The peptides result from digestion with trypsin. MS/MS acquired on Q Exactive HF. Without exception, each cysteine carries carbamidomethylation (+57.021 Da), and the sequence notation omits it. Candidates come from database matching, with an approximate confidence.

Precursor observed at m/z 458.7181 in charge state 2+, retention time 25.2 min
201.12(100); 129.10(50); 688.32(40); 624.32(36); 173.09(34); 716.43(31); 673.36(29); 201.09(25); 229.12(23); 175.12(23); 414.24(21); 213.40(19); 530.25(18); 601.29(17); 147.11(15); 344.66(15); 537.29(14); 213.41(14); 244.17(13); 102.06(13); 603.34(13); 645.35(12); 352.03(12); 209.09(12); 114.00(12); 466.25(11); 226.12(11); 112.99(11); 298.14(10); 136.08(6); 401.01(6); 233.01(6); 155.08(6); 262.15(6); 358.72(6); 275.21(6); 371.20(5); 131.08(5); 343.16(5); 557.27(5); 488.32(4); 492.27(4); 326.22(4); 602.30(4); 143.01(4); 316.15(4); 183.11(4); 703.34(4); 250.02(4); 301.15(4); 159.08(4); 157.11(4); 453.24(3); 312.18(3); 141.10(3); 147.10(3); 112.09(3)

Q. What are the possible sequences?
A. DLSAAM[Oxidation]HR
How sure: 99%

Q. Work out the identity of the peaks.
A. {"immonium R-NH3": 112.09, "y1-H2O": 157.11, "y1": 175.12, "a2": 201.12, "b2": 229.12, "b3-H2O": 298.14, "y5²⁺": 301.15, "y2": 312.18, "b3": 316.15, "y6²⁺": 344.66, "y4-CH4SO": 466.25, "y4": 530.25, "y5-CH4SO": 537.29, "y5": 601.29, "y6-CH4SO": 624.32, "y6": 688.32}

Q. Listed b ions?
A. b2 and b3.

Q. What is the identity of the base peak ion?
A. m/z 201.12: a2, the first 2 residues (DL), charge 1+, minus CO.